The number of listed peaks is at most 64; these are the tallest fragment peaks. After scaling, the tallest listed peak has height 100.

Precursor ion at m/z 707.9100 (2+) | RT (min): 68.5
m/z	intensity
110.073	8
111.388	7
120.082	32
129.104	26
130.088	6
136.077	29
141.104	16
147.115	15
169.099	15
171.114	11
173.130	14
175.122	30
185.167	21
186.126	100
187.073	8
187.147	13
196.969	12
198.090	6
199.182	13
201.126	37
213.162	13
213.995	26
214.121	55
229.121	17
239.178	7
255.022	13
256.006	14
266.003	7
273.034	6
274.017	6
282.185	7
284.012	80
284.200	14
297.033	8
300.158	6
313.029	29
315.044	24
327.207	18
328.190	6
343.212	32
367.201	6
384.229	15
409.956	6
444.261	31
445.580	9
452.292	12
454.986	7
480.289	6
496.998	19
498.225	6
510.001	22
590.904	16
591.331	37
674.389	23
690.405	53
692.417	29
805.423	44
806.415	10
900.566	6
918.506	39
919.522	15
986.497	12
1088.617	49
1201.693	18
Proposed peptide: NVIGLLDVFTPAR
Posterior probability: 99%
Mods: none; Chemical formula: C65H107N17O18; Calculated monoisotopic mass: 1413.7980 Da; Mass error: +5.3 ppm; Explained intensity: 55%; Bonds covered: 10 of 12; Observed mass: 1413.805 Da; Order not fixed by the main ion series: N1-V2, P11-A12
Peak labels: F immonium at 120.082 | int PA-CO at 141.104 | int PA at 169.099 | int IG at 171.114 | y1 at 175.122 | int VI-CO at 185.167 | a2 at 186.126 | int LD-CO at 201.126 | int VI at 213.162 | b2 at 214.121 | int LD at 229.121 | int IGL at 284.200 | b3 at 327.207 | int LDV at 328.190 | y3 at 343.212 | b4-NH3 at 367.201 | b4 at 384.229 | y4 at 444.261 | b5-NH3 at 480.289 | y5 at 591.331 | y6 at 690.405 | y7 at 805.423 | y8 at 918.506 | y10 at 1088.617 | y11 at 1201.693

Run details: Sample origin: Homo sapiens. The peptide ions were fragmented by HCD.